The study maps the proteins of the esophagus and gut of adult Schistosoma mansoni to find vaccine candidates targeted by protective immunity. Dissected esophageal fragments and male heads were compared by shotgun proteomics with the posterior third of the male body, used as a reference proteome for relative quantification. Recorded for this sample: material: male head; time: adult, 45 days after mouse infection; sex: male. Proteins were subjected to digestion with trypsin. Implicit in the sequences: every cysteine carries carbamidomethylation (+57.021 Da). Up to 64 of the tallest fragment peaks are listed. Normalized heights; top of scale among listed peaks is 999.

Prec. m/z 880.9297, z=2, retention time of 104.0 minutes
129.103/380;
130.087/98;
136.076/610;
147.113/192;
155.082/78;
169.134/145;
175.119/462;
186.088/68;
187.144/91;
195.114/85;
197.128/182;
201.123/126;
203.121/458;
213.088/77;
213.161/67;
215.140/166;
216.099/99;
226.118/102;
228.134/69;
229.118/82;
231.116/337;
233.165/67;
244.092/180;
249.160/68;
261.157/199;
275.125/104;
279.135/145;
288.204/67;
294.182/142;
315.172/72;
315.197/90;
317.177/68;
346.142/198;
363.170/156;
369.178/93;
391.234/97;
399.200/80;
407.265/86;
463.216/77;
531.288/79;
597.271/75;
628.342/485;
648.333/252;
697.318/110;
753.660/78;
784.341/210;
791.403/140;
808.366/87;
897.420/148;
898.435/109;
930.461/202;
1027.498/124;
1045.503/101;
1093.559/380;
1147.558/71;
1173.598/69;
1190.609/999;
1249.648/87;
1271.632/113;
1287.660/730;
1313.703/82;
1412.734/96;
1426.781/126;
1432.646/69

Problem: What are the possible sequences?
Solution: MVDQPPPVISSFSDNK, near certain, 99%

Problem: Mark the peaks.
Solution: y1 (147.113); y2 (261.157); y4 (463.216); y6 (697.318); y7 (784.341); y8 (897.420); y10 (1093.559); y11 (1190.609); y12 (1287.660); b2 (231.116); b3 (346.142); y1-H2O (129.103); y1-NH3 (130.087); y11-NH3 (1173.598); a2 (203.121); internal PPV (294.182); internal PPPV (391.234); internal PPVI (407.265)

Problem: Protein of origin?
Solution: Proteolipid protein (A0A3Q0KHN5), residues 239 to 254; the same sequence is also encoded elsewhere (other genes: 1).